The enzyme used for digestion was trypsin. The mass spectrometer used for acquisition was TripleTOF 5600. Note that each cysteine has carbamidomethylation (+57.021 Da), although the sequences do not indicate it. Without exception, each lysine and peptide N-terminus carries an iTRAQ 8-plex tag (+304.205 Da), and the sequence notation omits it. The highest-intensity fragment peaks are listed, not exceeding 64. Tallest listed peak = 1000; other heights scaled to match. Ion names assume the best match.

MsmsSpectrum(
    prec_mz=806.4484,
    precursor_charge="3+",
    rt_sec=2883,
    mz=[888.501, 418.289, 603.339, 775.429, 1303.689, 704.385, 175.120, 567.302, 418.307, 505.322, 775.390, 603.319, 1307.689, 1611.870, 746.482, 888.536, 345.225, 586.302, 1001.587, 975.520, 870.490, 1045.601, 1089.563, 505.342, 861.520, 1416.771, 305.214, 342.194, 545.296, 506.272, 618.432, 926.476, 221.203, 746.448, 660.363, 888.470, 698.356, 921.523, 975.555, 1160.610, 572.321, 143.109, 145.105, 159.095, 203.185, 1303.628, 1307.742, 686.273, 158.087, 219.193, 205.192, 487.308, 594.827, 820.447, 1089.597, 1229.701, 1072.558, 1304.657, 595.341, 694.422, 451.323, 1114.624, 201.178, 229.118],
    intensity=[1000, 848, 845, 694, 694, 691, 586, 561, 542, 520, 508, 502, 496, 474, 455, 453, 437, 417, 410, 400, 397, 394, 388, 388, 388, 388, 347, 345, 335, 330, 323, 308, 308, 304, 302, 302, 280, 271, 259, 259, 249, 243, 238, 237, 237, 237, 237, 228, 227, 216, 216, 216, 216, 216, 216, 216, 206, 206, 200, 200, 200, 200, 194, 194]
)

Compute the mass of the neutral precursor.
That works out to 2416.323 Da: (m/z − 1.00728) × 3.

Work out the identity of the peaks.
* 888.501 = y(8)
* 418.289 = b(1)
* 775.429 = y(7)
* 1303.689 = b(9)
* 704.385 = y(6)
* 175.120 = y(1)
* 505.322 = b(2)
* 603.319 = y(5)
* 746.482 = b(4)
* 586.302 = y(5)-NH3
* 1001.587 = y(9)
* 870.490 = y(8)-H2O
* 861.520 = b(5)
* 1416.771 = b(10)
* 305.214 = cleaved tag
* 506.272 = y(4)
* 975.555 = b(6)
* 1089.597 = b(7)
* 1229.701 = y(11)
* 1072.558 = b(7)-NH3

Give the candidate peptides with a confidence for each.
LSIQDNNVDLILATPPFSR
Confidence: almost certain

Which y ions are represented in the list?
y1, y4, y5, y6, y7, y8, y9 and y11.

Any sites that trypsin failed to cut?
No missed cleavages.

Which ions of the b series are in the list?
b1, b2, b4, b5, b6, b7, b9 and b10.

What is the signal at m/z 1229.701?
The signal at m/z 1229.701 corresponds to y(11), namely the last 11 residues (DLILATPPFSR), charge 1+.